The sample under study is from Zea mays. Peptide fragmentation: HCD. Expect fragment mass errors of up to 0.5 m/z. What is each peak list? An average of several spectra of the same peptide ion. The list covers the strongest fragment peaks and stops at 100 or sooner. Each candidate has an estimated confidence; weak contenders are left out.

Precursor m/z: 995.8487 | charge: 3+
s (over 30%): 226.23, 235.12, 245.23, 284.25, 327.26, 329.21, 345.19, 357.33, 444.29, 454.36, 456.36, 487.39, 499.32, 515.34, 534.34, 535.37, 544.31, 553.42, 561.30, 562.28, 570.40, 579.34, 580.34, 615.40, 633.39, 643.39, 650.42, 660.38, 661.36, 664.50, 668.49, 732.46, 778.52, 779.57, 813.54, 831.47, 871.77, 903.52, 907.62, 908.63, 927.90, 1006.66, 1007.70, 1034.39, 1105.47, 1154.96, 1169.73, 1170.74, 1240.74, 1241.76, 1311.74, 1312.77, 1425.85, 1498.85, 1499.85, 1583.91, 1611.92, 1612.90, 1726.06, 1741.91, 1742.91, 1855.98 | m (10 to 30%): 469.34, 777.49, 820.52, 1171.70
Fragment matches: y3 +IPK at 357.33, y4 +V at 456.36, y5 +N at 570.40, y7 +HA at 778.52, y8 +E at 907.62, y8++ at 454.36, y9 +V at 1006.66, y10 +Y at 1169.73, y11 +A at 1240.74, y12 +A at 1311.74, y13 +N at 1425.85, y15 +GT at 1583.91, y17 +GT at 1741.91, y17++ at 871.77, y18++ +L at 927.90, y20++ +VI at 1034.39, y22++ +AA at 1105.47, y23++ +V at 1154.96, b2 +YA at 235.12, b5 +DND at 579.34, b7 +VV at 777.49, y2-H2O at 226.23, b5-H2O at 561.30, b6-H2O at 660.38, b8-NH3 at 831.47, a8 at 820.52, b5 isotope at 580.34, y7 isotope at 779.57, y8 isotope at 908.63, y9 isotope at 1007.70, y10 isotope at 1170.74, y11 isotope at 1241.76, y12 isotope at 1312.77, y17 isotope at 1742.91
Suggested sequence: YADNDVVAAVILGTGTNAAYVEHANVIPK
Estimated confidence: confident
Modifications: none
Calculated mass: 2984.5244 Da
Bond coverage: 18 of 28
Residues the ladder does not order: Y1-A2, D3-D5, V10-I11, G13-T14, G15-T16, H23-A24, I27-K29